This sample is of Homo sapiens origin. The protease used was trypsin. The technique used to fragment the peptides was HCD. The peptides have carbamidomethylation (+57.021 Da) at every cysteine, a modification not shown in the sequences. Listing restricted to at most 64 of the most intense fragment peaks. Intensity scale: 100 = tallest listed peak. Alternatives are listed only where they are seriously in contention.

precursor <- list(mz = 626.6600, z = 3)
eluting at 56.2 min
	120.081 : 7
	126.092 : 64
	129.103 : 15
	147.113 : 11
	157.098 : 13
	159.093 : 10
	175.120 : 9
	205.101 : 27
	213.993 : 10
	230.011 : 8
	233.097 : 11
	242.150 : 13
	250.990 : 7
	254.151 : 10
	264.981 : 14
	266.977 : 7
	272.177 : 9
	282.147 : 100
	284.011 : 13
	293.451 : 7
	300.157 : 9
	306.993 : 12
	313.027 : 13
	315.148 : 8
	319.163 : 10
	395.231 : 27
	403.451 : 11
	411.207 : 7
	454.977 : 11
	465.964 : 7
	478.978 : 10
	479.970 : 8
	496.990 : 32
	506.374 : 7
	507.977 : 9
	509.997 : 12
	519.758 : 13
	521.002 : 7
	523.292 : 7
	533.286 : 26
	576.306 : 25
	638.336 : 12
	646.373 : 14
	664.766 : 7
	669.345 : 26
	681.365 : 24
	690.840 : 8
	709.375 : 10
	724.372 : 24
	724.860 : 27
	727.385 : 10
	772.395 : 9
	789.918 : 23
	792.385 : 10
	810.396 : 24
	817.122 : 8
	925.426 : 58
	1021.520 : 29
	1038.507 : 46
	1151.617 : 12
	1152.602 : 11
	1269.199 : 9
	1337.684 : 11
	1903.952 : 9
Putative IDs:
* (ac)-EKLQWLLDESFKGDK (fairly confident, 90%)
* EK(ac)LQWLLDESFKGDK (doubtful, 5%)
Positional isomers that this scan does not fully resolve.
Molecular formula: C86H132N20O27
Theoretical neutral mass: 1876.9571 Da
Precursor mass error: +0.6 ppm
Observed mass: 1876.958 Da
Peak identities, assuming the first:
120.081,imm. F
129.103,y(1)-H2O
147.113,y(1)
159.093,imm. W
242.150,LQ internal
282.147,b(2)-H2O
300.157,b(2)
315.148,QW internal
319.163,y(3)
395.231,b(3)-H2O
519.758,y(9)++
523.292,b(4)-H2O
576.306,y(10)++
669.345,y(11)++
681.365,y(6)
709.375,b(5)-H2O
724.372,y(12)-H2O++
724.860,y(12)-NH3++
727.385,b(5)
789.918,y(13)++
792.385,y(7)-H2O
810.396,y(7)
925.426,y(8)
1038.507,y(9)
1151.617,y(10)
1337.684,y(11)